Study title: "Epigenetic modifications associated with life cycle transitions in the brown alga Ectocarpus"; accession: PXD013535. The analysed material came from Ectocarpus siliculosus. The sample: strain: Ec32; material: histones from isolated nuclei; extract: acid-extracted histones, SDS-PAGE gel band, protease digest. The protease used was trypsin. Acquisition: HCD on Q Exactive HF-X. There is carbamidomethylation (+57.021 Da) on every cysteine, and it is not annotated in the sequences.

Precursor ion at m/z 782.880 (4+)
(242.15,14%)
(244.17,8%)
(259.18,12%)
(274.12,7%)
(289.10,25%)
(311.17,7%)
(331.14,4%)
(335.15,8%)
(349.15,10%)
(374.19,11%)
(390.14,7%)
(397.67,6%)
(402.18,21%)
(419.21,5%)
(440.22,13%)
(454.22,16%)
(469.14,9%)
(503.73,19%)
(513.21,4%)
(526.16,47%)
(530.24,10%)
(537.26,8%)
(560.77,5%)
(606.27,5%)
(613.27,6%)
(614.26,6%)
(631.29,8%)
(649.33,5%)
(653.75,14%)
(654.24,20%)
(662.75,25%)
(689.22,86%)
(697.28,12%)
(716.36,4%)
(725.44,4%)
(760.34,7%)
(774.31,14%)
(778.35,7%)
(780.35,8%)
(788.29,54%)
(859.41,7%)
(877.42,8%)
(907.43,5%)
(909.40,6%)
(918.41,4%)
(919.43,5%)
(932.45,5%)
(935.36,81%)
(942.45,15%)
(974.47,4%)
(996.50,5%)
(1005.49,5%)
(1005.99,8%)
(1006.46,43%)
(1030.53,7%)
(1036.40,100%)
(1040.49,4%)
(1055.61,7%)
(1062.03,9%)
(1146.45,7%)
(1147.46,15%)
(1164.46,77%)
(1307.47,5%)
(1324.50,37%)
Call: NREHCPIVNLDKLWSM[Oxidation]LPEGTM[Oxidation]EQAK (prob. 90%)
Modifications: oxidation on M16 and oxidation on M22
Theoretical neutral mass: 3127.4889 Da
Explained intensity: 19%
Bond coverage: 9 of 25
Protein: Large ribosomal subunit protein uL15/eL18 domain-containing protein (Esi_0032_0042, D7FX12)
Location: 66-91
Taxon: Ectocarpus siliculosus
Precursor neutral mass: 3127.491 Da
Residues whose order the peaks leave open: N1-H4, V8-N9, L10-M16, G20-K26
Fragment ions:
(242.15,14%) <?>
(244.17,8%) <?>
(259.18,12%) <?>
(274.12,7%) <?>
(289.10,25%) <?>
(311.17,7%) <?>
(331.14,4%) <?>
(335.15,8%) <?>
(349.15,10%) <b5²⁺>
(374.19,11%) <b9³⁺>
(390.14,7%) <?>
(397.67,6%) <b6²⁺>
(402.18,21%) <?>
(419.21,5%) <?>
(440.22,13%) <?>
(454.22,16%) <b7²⁺>
(469.14,9%) <?>
(503.73,19%) <y9²⁺>
(513.21,4%) <?>
(526.16,47%) <?>
(530.24,10%) <?>
(537.26,8%) <b4>
(560.77,5%) <b9²⁺>
(606.27,5%) <?>
(613.27,6%) <?>
(614.26,6%) <?>
(631.29,8%) <?>
(649.33,5%) <?>
(653.75,14%) <?>
(654.24,20%) <?>
(662.75,25%) <?>
(689.22,86%) <?>
(697.28,12%) <b5>
(716.36,4%) <y7-CH4SO>
(725.44,4%) <?>
(760.34,7%) <?>
(774.31,14%) <?>
(778.35,7%) <?>
(780.35,8%) <y7>
(788.29,54%) <?>
(859.41,7%) <?>
(877.42,8%) <?>
(907.43,5%) <b7>
(909.40,6%) <y8>
(918.41,4%) <?>
(919.43,5%) <?>
(932.45,5%) <?>
(935.36,81%) <?>
(942.45,15%) <y9-CH4SO>
(974.47,4%) <?>
(996.50,5%) <b16-H2O²⁺>
(1005.49,5%) <b16²⁺>
(1005.99,8%) <b16²⁺ 13C>
(1006.46,43%) <y9>
(1030.53,7%) <?>
(1036.40,100%) <?>
(1040.49,4%) <?>
(1055.61,7%) <?>
(1062.03,9%) <b17²⁺>
(1146.45,7%) <?>
(1147.46,15%) <?>
(1164.46,77%) <?>
(1307.47,5%) <?>
(1324.50,37%) <?>